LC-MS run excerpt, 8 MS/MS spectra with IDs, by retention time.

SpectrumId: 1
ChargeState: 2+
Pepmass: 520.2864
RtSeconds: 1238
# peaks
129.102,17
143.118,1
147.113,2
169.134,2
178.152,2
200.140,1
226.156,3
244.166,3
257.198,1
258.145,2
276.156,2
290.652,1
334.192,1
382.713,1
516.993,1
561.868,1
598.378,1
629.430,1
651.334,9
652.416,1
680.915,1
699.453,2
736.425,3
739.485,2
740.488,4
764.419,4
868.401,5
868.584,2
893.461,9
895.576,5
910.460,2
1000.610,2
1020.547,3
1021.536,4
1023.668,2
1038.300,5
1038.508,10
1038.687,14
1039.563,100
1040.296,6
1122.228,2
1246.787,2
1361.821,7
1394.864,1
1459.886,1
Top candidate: RTAHNAIEK [90%]
Labelled peaks:
ion	m/z
y1+	147.11
y2+	276.16
b5++	290.65
b6+	651.33
b7+	764.42
b7++	382.71
b8+	893.46
y1-H2O+	129.10
y2-H2O+	258.15
a7+	736.43
parent+	1039.56

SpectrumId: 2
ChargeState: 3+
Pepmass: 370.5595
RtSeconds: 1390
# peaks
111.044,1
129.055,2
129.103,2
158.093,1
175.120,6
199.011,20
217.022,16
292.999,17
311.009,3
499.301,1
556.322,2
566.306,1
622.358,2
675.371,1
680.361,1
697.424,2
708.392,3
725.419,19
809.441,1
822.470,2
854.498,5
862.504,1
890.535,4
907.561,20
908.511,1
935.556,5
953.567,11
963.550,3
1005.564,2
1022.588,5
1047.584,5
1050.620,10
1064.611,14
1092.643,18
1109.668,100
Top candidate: RRQGGLGPIR [90%]
Labelled peaks:
ion	m/z
y1+	175.12
y9+	953.57
b7+	725.42
b8+	822.47
b9+	935.56
y1-NH3+	158.09
b7-NH3+	708.39
a7+	697.42
a9+	907.56
parent+	1109.67

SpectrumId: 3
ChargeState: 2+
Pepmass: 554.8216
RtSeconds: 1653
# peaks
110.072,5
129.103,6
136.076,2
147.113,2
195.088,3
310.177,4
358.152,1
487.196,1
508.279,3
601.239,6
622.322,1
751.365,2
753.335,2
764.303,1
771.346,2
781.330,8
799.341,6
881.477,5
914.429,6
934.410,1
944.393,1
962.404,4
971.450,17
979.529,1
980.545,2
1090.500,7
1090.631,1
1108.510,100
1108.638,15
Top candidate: KVFDVTKGSK [90%]; or KVLDTKNYK [5%]
More than one peptide fits the precursor and some of the fragments.
Labelled peaks for the leading candidate:
ion	m/z
y1+	147.11
y8+	881.48
y9+	980.55
y1-H2O+	129.10
parent+	1108.64
Looks chimeric with: HGYENPTYK, 2+, precursor 554.76. Ions: b2+ 195.09, y2+ 310.18, b3+ 358.15, b4+ 487.20, y4+ 508.28, b5+ 601.24, y5+ 622.32, y6+ 751.37, b7+ 799.34, y7+ 914.43, b8+ 962.40, y8+ 971.45

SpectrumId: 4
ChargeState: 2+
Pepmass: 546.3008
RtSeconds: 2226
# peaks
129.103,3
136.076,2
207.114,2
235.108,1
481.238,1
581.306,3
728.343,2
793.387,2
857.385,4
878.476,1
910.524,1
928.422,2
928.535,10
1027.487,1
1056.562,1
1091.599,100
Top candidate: GRNELIARY [90%]
Labelled peaks:
ion	m/z
y7+	878.48
b8+	910.52
parent+	1091.60
Imm-Y	136.08

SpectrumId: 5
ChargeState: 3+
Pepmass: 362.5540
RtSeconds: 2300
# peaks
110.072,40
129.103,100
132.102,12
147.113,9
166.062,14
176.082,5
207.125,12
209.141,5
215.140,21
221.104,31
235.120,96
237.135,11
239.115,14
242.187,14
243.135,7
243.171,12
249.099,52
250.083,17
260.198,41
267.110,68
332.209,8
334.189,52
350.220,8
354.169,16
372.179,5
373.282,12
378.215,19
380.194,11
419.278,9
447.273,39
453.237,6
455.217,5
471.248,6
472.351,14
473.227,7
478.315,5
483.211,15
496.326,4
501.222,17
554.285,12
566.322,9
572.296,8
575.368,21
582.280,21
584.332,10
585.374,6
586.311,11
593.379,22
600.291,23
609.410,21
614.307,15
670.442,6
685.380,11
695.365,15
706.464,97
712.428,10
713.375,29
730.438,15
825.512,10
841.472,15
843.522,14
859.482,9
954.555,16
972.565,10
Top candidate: IEHPHVLKL [95%]
Labelled peaks:
ion	m/z
y1+	132.10
y2+	260.20
y3+	373.28
y4+	472.35
y5+	609.41
y6+	706.46
y7+	843.52
y8+	972.57
b2+	243.14
b3+	380.19
b5+	614.31
b6+	713.38
b8+	954.56
y2-H2O+	242.19
y2-NH3+	243.17
b6-H2O+	695.37
a2+	215.14
a5+	586.31
a6+	685.38
PHV internal	334.19
HVL internal	350.22
HPH internal	372.18
PHVL internal	447.27
HPHV internal	471.25
HVLK internal	478.32
EHPH internal	501.22
PHVLK internal	575.37
Imm-H	110.07

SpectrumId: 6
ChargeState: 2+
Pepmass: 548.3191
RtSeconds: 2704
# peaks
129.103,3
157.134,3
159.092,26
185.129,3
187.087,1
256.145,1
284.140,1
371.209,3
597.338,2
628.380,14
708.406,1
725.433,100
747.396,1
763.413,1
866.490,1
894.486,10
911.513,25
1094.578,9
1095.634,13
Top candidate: ALWPPVREK [90%]
Labelled peaks:
ion	m/z
y5+	628.38
y6+	725.43
y7+	911.51
b2+	185.13
b3+	371.21
y1-H2O+	129.10
y6-NH3+	708.41
y7-NH3+	894.49
a2+	157.13
parent+	1095.63
WP-CO internal	256.15
WP internal	284.14
Imm-W	159.09

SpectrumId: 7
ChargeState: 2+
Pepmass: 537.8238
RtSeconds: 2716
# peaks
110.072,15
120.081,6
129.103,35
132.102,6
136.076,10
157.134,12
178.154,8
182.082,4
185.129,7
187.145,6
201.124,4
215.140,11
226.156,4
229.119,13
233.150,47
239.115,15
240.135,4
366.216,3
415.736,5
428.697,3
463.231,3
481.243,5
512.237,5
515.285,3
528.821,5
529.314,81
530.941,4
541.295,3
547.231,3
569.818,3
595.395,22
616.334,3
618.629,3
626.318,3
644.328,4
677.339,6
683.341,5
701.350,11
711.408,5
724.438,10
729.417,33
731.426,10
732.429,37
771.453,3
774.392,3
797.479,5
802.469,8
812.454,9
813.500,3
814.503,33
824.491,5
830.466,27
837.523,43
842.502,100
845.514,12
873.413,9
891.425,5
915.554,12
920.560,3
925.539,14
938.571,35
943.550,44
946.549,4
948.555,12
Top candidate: KEKETLITI [99%]
Labelled peaks:
ion	m/z
y1+	132.10
y2+	233.15
y8+	946.55
b4+	515.29
b5+	616.33
b6+	729.42
b7+	842.50
b8+	943.55
y2-H2O+	215.14
b2-H2O+	240.14
b6-H2O+	711.41
b7-H2O+	824.49
b8-H2O+	925.54
a7+	814.50
a8+	915.55
parent-H2O++	528.82
parent-NH3++	529.31
Looks chimeric with: HTLEPLIPR, 2+, precursor 538.32. Ions: b2+ 239.12, b4+ 481.24, y5+ 595.40, y6+ 724.44, y7+ 837.52, y8+ 938.57

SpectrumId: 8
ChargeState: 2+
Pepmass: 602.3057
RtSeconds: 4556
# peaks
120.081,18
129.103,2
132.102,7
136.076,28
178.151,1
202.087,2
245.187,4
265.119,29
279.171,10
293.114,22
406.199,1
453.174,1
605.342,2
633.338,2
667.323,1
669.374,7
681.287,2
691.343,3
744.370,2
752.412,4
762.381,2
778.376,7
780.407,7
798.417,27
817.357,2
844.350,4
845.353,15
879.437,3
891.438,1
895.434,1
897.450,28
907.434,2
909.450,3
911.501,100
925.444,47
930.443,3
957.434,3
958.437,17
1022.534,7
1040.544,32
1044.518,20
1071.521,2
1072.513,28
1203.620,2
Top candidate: YEIERSFFL [99%]
Labelled peaks:
ion	m/z
y1+	132.10
y2+	279.17
y5+	669.37
y6+	798.42
y7+	911.50
y8+	1040.54
b2+	293.11
b3+	406.20
b5+	691.34
b6+	778.38
b7+	925.44
b8+	1072.51
y6-H2O+	780.41
y8-H2O+	1022.53
b7-H2O+	907.43
a2+	265.12
a7+	897.45
a8+	1044.52
Imm-F	120.08
Imm-Y	136.08

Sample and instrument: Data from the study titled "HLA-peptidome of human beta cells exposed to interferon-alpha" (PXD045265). Taxon: Homo sapiens. Immunopeptidomics of the human ECN90 beta-cell line, resting or exposed to interferon-alpha, to see how the cytokine changes the HLA class I peptide repertoire. Only interferon-alpha-treated runs are present in this subset, with biological replicates split into odd and even HPLC fractions. Experimental condition: strain: ECN90 beta-cell line; material: pancreatic beta cells; treatment: interferon-alpha; fraction: even HPLC fractions pool. No protease was added before measurement. Acquired on Q Exactive HF.